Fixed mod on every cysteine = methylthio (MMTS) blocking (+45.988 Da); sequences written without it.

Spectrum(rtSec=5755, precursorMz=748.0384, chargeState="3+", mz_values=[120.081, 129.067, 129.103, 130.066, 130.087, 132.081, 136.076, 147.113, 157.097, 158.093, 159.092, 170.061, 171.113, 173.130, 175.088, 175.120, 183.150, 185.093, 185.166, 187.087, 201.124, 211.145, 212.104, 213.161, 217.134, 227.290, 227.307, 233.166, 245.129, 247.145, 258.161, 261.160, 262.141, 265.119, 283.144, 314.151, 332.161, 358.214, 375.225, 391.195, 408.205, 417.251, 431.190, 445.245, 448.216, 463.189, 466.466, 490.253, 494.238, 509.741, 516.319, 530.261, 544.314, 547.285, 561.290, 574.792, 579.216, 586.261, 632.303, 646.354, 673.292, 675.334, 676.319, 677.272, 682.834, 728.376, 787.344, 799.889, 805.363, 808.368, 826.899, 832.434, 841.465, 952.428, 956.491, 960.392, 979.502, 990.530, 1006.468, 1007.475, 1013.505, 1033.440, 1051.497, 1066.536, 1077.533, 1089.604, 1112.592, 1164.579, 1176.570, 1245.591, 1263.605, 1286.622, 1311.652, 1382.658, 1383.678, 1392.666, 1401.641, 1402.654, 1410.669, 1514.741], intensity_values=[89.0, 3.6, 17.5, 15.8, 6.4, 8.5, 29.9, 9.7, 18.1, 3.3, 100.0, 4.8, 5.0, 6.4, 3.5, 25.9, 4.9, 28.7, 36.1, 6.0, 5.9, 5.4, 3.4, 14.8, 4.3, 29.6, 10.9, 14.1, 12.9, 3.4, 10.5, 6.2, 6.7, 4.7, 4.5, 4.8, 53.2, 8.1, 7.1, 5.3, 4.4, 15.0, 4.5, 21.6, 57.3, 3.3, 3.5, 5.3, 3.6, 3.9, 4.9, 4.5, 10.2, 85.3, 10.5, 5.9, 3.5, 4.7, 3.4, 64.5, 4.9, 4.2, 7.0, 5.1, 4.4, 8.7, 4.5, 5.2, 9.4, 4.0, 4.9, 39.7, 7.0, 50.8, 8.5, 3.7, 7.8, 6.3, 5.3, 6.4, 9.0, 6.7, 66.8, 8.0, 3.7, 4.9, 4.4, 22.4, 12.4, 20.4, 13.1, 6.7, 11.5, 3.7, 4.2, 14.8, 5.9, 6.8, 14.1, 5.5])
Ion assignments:
120.08: imm F
129.10: internal-VG-CO
136.08: imm Y
157.10: internal-VG
158.09: y1-NH3
159.09: imm W
175.12: y1
185.17: a2
213.16: b2
391.20: y3
408.21: y7-NH3 2+
431.19: y4-NH3
448.22: y4
490.25: y8 2+
530.26: y5-NH3
547.29: y5
632.30: b11 2+
646.35: y6
728.38: b6
832.43: y7
841.47: b7
956.49: b8
979.50: y8
1006.47: y17-H2O 2+
1013.51: b9
1066.54: y9
1176.57: b10
1245.59: b11-H2O
1263.61: b11
1286.62: y11
1392.67: b12-H2O
1401.64: y12
1402.65: y12 13C
1410.67: b12
1514.74: y13
Top hit: IVQSYHLDGYSFWVVGTDR (0.99)
Modifications: none
Chemical formula: C104H148N26O30
Precursor error: +3.5 ppm
Share of listed intensity explained: 54%
Order not shown by the fragments: I1-V2, Q3-H6, T17-D18

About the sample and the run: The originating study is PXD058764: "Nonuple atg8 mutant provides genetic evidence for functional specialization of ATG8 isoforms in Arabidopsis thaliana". Source species: Arabidopsis thaliana. Conditions of this sample: strain: Col-0; material: seedlings, 7-day-old; extract: streptavidin pull-down of biotinylated proteins, on-bead trypsin digest. Cleavage enzyme: trypsin. MS/MS on Orbitrap Exploris 480, fragmentation by HCD.